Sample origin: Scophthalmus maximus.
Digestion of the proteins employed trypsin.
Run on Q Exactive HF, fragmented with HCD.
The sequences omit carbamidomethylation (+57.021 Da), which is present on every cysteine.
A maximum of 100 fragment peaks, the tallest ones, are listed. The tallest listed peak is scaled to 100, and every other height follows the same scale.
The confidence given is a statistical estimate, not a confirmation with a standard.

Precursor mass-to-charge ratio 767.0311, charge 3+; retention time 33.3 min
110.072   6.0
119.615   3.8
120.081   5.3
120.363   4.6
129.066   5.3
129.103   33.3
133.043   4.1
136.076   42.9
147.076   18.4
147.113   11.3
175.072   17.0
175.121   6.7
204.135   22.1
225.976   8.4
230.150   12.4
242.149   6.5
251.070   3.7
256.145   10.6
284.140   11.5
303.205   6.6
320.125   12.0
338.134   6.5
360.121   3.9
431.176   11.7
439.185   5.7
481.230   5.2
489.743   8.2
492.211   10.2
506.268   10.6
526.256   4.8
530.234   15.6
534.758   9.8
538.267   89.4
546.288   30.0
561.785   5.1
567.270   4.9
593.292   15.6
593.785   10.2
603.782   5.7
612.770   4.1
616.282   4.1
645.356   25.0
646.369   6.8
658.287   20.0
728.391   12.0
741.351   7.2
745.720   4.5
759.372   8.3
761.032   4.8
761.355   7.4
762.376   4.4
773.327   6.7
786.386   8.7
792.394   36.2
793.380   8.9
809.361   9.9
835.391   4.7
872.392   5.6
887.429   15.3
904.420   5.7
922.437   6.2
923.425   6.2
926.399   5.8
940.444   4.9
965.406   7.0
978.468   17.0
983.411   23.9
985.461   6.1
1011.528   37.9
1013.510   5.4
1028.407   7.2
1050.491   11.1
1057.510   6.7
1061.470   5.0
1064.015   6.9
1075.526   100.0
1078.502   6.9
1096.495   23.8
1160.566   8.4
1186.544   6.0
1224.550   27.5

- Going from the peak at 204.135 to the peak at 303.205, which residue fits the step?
  The gap amounts to 99.070; the matching residue is valine (V) at residue mass 99.068.

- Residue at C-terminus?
  Residue: lysine (K).

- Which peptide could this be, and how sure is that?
  SSYTKPM[Oxidation]DGLQPWM[Oxidation]VGGEVGK (very strong)

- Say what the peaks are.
  y10 1075.53 | y10 2+ 538.27 | Imm-Y 136.08 | y10-CH4SO 1011.53 | y8 792.39 | y1-H2O 129.10 | y6 546.29 | b11 1224.55 | y7 645.36 | b9 983.41 | b10 1096.50 | y2 204.14 | internal PM[Oxidation]DGLQ 658.29 | a2 147.08 | b2 175.07 | y9 978.47 | y11-H2O 2+ 593.29 | internal TK 230.15 | b3-H2O 320.13 | y8-CH4SO 728.39 | internal PWM[Oxidation] 431.18 | b5 2+ 284.14 | y1 147.11 | y10-CH4SO 2+ 506.27 | b9 2+ 492.21 | y11-NH3 2+ 593.79 | y15-H2O 2+ 809.36 | b11-CH4SO 1160.57 | y9 2+ 489.74 | precursor-NH3 3+ 761.36 | b9-H2O 965.41 | b10-H2O 1078.50 | y10-H2O 1057.51 | y3 303.21 | internal LQ 242.15 | b3 338.13 | y17-NH3 2+ 922.44 | y11-NH3 1186.54 | b8 926.40 | b11-H2O 2+ 603.78 | b4 439.19 | y9-NH3 2+ 481.23 | b5 567.27 | precursor-H2O 3+ 761.03 | b11 2+ 612.77 | internal PM[Oxidation]D 360.12

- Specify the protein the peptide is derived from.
  Vitamin K-dependent protein C (proca, A0A8D3D1Q5), residues 181 to 201.